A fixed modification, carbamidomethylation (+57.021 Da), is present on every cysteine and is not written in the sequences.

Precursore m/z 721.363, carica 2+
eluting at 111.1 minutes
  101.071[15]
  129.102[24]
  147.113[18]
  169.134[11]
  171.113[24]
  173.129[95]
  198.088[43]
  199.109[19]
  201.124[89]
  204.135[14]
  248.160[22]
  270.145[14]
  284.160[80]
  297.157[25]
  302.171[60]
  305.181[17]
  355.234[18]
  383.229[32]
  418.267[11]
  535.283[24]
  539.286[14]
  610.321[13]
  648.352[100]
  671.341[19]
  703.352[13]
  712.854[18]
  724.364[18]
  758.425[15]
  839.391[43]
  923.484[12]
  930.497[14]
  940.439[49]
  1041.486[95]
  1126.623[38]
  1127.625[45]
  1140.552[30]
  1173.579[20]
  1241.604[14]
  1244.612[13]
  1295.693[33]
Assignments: 147.113 (y1+), 204.135 (y2+), 305.181 (y3+), 539.286 (y5+), 610.321 (y6+), 724.364 (y7+), 839.391 (y8+), 940.439 (y9+), 1041.486 (y10+), 1140.552 (y11+), 1241.604 (y12+), 201.124 (b2+), 302.171 (b3+), 129.102 (y1-H2O+), 284.160 (b3-H2O+), 383.229 (b4-H2O+), 173.129 (a2+), 712.854 (precursor-NH3++)
Peptide call: SLTVTTN[+0.9840]NASFTGK
Probability: 0.95
PTMs: deamidation on N7 | Bonds covered: 11 of 13 | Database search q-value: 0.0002 | Neutral mass: 1440.711 Da | Stretches of unproven order: S1-L2, S10-F11

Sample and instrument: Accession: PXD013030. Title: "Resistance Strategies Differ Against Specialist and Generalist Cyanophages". Experimental condition: organism: Synechococcus; treatment: cyanophage infection. Protein cleavage by trypsin. Tandem mass spectra were obtained on Q Exactive by means of HCD fragmentation.